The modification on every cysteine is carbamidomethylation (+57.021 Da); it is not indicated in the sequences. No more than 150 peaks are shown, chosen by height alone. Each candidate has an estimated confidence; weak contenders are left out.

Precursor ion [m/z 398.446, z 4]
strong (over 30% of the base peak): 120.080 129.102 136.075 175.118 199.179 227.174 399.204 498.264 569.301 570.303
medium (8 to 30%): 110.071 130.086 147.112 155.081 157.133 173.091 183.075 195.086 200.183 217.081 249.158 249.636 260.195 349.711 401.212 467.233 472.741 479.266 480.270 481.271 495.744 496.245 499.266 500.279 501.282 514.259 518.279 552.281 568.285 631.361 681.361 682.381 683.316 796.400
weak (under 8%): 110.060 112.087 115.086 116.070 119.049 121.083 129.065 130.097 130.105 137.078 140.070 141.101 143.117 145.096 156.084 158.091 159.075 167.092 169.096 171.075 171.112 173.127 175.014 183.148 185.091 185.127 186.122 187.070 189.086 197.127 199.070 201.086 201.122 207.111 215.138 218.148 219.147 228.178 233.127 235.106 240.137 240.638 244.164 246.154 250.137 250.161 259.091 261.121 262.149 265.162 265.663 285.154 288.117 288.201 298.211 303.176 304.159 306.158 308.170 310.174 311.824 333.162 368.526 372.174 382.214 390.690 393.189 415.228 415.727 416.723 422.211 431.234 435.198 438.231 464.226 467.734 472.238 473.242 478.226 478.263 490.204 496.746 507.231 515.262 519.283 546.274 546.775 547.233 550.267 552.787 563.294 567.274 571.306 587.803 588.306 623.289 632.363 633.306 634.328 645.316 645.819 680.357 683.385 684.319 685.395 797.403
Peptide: EATDAIGHLDHQQR, probability 99%
Monoisotopic mass: 1589.7546 Da; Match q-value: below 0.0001; Precursor neutral mass: 1589.755 Da
Fragment ions:
imm. H: 110.071
imm. R-NH3: 112.087
y1-NH3: 158.091
a2: 173.091
y1: 175.118
b2-H2O: 183.075
b2: 201.086
y2: 303.176
y7^3+: 311.824
y9^3+: 368.526
y3: 431.234
y12^3+: 464.226
y7^2+: 467.233
y7^2+ M+1: 467.734
y8^2+: 495.744
y8^2+ M+1: 496.245
y8^2+ M+2: 496.746
y9^2+: 552.281
y9^2+ M+1: 552.787
y10^2+: 587.803
y10^2+ M+1: 588.306
y11^2+: 645.316
y11^2+ M+1: 645.819
y5: 683.316
y5 M+1: 684.319
y6: 796.400
y6 M+1: 797.403

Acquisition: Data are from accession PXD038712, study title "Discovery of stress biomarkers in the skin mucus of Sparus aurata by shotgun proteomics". Source organism: Sparus aurata. Experimental condition: material: skin mucus; treatment: repeated net-handling. The protease used was trypsin. Acquisition was done on Q Exactive.